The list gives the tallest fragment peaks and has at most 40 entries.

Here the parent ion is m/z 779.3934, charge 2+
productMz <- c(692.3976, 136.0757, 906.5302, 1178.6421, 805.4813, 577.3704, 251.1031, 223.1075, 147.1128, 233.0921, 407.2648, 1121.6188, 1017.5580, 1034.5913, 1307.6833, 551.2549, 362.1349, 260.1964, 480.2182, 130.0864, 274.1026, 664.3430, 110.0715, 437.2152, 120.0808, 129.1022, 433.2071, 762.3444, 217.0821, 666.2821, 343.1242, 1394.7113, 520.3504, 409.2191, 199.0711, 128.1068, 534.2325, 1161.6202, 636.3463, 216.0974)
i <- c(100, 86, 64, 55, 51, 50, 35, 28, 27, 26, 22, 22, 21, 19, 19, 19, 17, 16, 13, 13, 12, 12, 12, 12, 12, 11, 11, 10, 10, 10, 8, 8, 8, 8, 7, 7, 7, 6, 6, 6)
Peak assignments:
* 147.1128 = y1+
* 260.1964 = y2+
* 407.2648 = y3+
* 520.3504 = y4+
* 577.3704 = y5+
* 692.3976 = y6+
* 805.4813 = y7+
* 906.5302 = y8+
* 1034.5913 = y9+
* 1121.6188 = y10+
* 1178.6421 = y11+
* 1307.6833 = y12+
* 1394.7113 = y13+
* 251.1031 = b2+
* 129.1022 = y1-H2O+
* 130.0864 = y1-NH3+
* 1017.5580 = y9-NH3+
* 1161.6202 = y11-NH3+
* 233.0921 = b2-H2O+
* 362.1349 = b3-H2O+
* 223.1075 = a2+
* 199.0711 = int. SE-H2O
* 216.0974 = int. SQ
* 217.0821 = int. SE
* 274.1026 = int. SEG
* 433.2071 = int. N[+0.9840]GLF
* 120.0808 = imm F
* 136.0757 = imm Y
Assignment: YSEGSQTLN[+0.9840]GLFIK, 99%
Mass error: +0.0 ppm; Explained intensity: 86%; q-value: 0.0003; Observed mass: 1556.772 Da

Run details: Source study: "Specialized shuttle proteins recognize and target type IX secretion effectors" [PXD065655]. The sample was sourced from Flavobacterium johnsoniae. Recorded for this sample: strain: CJ1827 (streptomycin-resistant derivative of ATCC 17061); material: cell lysate; medium: Casitone Yeast Extract (CYE); extract: anti-GFP co-immunoprecipitation after DSSO cross-linking. The protease here was trypsin. Recorded on Q Exactive Plus. Peaks come from MaxQuant's processed lists, in which most multiply charged fragments are given as 1+.